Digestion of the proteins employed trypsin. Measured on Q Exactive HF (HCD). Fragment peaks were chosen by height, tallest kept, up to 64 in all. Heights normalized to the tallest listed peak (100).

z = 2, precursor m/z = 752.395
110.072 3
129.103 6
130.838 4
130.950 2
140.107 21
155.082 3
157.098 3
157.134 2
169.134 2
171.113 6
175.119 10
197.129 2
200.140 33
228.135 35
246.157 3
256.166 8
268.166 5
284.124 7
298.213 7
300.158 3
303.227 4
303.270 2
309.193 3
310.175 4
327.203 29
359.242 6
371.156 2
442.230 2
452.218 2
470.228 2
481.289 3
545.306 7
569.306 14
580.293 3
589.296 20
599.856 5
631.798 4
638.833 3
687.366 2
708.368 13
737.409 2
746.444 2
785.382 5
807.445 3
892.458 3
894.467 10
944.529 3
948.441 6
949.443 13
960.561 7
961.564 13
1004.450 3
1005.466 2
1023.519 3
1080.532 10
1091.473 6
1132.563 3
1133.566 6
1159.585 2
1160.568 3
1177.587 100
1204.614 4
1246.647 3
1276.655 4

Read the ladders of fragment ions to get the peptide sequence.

Taking the precursor at m/z 752.395 with its charge of 2+, we get a neutral mass of 1502.775 Da.

The y ladder begins at 19.018 (water plus a proton) and is read from the C-terminus:
y1 175.119: +156.101 = R
y? 359.242: +184.123 = a gap (could be A + L/I, in either order)
y? 545.306: +186.064 = a gap (could be W, or A + D, or E + G, in either order)
y? 708.368: +163.062 = Y
y? 807.445: +99.077 = V
y? 894.467: +87.022 = S
y? 1023.519: +129.052 = E
y? 1080.532: +57.013 = G
y? 1177.587: +97.055 = P
y? 1276.655: +99.068 = V
From the end of the y ladder to the whole peptide (MH+): 227.13 = a gap (could be A + R, or L/I + N, or Q + V, in either order)

The b-ion series, read from the N-terminus, with a start of 1.007 (one proton):
b2 228.135: +227.128 = a gap (could be A + R, or L/I + N, or Q + V, in either order)
b3 327.203: +99.068 = V

Putting the steps together: [227.128 Da]VPGESVY[186.064 Da][184.123 Da]R. This is not a full sequence.

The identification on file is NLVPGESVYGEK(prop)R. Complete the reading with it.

The gap of 227.128 is NL, calculated 227.127.
The gap of 186.064 is GE, calculated 186.064.
The gap of 184.123 is K(prop), calculated 184.121.
Its calculated mass is 1502.773 Da, and the precursor gives 1502.775.

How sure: highly likely, 90%
Fragment annotation: internal PG (155.082), internal VP-28 (169.134), y1 (175.119), internal VP (197.129), a2 (200.140), b2 (228.135), internal PGE (284.124), b3-18 (309.193), b3-17 (310.175), b3 (327.203), y2 (359.242), internal PGES (371.156), internal PGESV (470.228), y4 (545.306), y10-18^2 (580.293), y10^2 (589.296), y11^2 (638.833), y5 (708.368), y6 (807.445), y7 (894.467), y8 (1023.519), y9 (1080.532), y10-18 (1159.585), y10-17 (1160.568), y10 (1177.587), y11 (1276.655)